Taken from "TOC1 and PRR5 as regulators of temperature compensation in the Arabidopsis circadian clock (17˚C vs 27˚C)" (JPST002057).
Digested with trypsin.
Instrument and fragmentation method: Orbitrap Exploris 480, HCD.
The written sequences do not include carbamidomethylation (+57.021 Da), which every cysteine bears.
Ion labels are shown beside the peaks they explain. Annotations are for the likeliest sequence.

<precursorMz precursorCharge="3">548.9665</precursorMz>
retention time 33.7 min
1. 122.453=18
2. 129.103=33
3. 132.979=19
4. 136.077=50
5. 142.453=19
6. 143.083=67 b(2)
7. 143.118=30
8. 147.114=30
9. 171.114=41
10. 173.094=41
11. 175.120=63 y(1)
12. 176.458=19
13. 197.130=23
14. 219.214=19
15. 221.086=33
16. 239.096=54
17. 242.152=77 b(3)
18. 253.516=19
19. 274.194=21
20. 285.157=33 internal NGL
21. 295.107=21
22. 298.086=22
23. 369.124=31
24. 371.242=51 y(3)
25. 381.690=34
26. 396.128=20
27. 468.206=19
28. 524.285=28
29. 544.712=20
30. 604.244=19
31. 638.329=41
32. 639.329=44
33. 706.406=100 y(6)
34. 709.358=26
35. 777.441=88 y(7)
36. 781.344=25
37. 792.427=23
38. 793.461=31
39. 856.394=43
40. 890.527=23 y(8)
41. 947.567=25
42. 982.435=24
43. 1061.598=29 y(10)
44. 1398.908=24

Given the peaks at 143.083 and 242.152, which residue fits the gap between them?
It works out to 99.069, which fits valine (V) (residue mass 99.068).

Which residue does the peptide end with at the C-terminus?
Arginine, R.

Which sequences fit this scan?
#1 AAVAAAENGLAPTHPVR, probability 99%